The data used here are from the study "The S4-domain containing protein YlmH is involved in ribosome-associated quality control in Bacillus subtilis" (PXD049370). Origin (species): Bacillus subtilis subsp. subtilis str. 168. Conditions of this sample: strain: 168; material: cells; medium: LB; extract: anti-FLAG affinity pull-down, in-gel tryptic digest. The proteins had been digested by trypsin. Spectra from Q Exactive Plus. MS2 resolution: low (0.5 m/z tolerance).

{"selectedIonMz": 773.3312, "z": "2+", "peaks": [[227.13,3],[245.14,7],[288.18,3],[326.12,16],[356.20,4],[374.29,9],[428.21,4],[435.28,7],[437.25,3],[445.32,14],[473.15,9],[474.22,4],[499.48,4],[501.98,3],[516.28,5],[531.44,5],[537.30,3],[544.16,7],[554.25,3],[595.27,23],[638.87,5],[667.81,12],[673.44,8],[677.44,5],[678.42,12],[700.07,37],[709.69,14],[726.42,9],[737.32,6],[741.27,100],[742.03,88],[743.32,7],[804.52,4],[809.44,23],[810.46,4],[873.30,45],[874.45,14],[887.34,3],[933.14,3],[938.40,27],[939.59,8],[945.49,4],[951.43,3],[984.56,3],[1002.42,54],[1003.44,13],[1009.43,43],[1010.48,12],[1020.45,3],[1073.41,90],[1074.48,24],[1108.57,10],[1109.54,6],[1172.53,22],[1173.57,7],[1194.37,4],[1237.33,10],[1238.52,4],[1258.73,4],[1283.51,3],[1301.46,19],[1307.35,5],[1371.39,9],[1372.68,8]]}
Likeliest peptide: FPEVAEMM[+15.9949]C[+57.0215]M[+15.9949]IR
Confidence in the match: leaning
Other possibilities: FPEVAEM[+15.9949]MC[+57.0215]M[+15.9949]IR, doubtful
Precursor neutral mass: 1544.648 Da
Fragment annotation, assuming the first: 227.13 is b2-H2O+ | 245.14 is b2+ | 288.18 is y2+ | 356.20 is b3-H2O+ | 374.29 is b3+ | 435.28 is y3+ | 437.25 is y6++ | 445.32 is a4+ | 473.15 is b4+ | 474.22 is b4+ iso1 | 516.28 is a5+ | 537.30 is y8++ | 544.16 is b5+ | 595.27 is y4+ | 673.44 is b6+ | 700.07 is y11++ | 804.52 is b7+ | 873.30 is y6+ | 874.45 is y6+ iso1 | 951.43 is b8+ | 1002.42 is y7+ | 1003.44 is y7+ iso1 | 1073.41 is y8+ | 1074.48 is y8+ iso1 | 1172.53 is y9+ | 1173.57 is y9+ iso1 | 1283.51 is y10-H2O+ | 1301.46 is y10+ | 1371.39 is b11+